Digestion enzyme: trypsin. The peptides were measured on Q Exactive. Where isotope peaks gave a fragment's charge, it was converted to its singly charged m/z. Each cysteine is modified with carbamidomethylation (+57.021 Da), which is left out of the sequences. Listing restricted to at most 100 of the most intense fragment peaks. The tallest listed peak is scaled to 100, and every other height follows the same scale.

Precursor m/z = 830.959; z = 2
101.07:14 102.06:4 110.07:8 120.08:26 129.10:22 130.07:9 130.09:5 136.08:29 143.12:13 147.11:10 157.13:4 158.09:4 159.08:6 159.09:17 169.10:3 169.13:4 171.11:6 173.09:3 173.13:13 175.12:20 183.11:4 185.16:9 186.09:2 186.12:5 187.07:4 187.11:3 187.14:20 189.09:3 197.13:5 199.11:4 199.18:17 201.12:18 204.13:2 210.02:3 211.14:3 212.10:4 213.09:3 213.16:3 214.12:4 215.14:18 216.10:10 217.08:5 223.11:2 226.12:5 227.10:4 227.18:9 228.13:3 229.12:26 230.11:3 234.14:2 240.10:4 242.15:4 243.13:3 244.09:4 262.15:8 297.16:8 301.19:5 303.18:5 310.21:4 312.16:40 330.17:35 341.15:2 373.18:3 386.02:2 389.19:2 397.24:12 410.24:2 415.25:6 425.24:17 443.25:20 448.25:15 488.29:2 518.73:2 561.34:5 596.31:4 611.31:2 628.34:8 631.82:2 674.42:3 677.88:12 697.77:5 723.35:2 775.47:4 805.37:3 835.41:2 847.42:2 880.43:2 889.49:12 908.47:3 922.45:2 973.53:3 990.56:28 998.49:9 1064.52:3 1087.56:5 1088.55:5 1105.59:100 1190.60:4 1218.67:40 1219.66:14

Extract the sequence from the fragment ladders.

The precursor's neutral mass is 1659.903 Da, given m/z 830.959 and charge 2+.

For the y series, read from the C-terminus and start from water plus a proton (19.018):
y1 175.12: +156.10 = R
y2 262.15: +87.03 = S
y4 448.25: +186.10 = possibly S + V
y5 561.34: +113.09 = L/I
y6 674.42: +113.08 = L/I
y7 775.47: +101.05 = T
y9 990.56: +215.09 = possibly N + T, or Q + S
y10 1105.59: +115.03 = D
y11 1218.67: +113.08 = L/I
Whole peptide (MH+) minus the last y ion: 442.24 = a gap of unknown composition

With a proton (1.007) as the starting point, the b ladder from the N-terminus reads:
b2 229.12: +228.11 = possibly D + L/I, or E + V, or M + P
b3 330.17: +101.05 = T
b4 443.25: +113.08 = L/I

These singly charged ions give only part of the sequence: [gap 228.11]TLLD[gap 215.09]TLL[gap 186.10]SR. Read L as L or I.

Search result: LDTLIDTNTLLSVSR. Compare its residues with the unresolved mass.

The gap of 228.11 is LD, calculated 228.111.
The gap of 215.09 is TN, calculated 215.091.
The gap of 186.10 is SV, calculated 186.100.
The whole peptide comes to 1659.904 Da, against 1659.903 measured.

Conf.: 99%
Fragment annotation:
y1-NH3	158.09
int(SV-H2O)	169.10
y1	175.12
int(SV)	187.11
int(TL-CO)	187.14
int(DT-CO)	189.09
int(TL-H2O)	197.13
int(LI-CO)	199.18
a2	201.12
int(TL)	215.14
int(TN)	216.10
int(DT)	217.08
int(LI)	227.18
b2	229.12
y2	262.15
b3-H2O	312.16
b3	330.17
a4	415.25
b4-H2O	425.24
b4	443.25
y4	448.25
y5	561.34
y6	674.42
y7	775.47
y9-NH3	973.53
y9	990.56
y10-H2O	1087.56
y10-NH3	1088.55
y10	1105.59
y11	1218.67